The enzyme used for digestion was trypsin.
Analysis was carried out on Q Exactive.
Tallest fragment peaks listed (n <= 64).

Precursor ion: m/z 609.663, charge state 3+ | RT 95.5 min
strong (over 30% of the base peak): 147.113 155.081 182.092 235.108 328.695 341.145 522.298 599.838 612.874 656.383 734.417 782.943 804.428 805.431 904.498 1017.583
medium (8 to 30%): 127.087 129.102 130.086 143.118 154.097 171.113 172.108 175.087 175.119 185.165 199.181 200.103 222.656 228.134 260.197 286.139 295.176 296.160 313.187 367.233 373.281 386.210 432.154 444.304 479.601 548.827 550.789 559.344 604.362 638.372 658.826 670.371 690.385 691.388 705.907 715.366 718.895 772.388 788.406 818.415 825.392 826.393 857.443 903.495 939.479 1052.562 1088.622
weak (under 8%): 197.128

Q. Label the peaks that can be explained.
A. 175.119 [y1 +R], 444.304 [y3 +LR], 222.656 [y3^2+], 656.383 [y5 +PD], 328.695 [y5^2+], 386.210 [y6^2+ +D], 550.789 [y9^2+ +TID], 658.826 [y11^2+ +TD], 715.366 [y12^2+ +L], 772.388 [y13^2+ +N], 857.443 [y15^2+ +GL], 171.113 [b2 +LG], 638.372 [y5-18], 818.415 [b15-17^2+], 143.118 [a2]

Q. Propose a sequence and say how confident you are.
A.
  LGLNLTDTIDDPDLRR (90%)
Probable second peptide in the scan: QALVNMGEILK [z=2] - 147.113 [y1], 200.103 [b2], 260.197 [y2], 313.187 [b3], 373.281 [y3], 559.344 [y5], 690.385 [y6], 804.428 [y7], 903.495 [y8]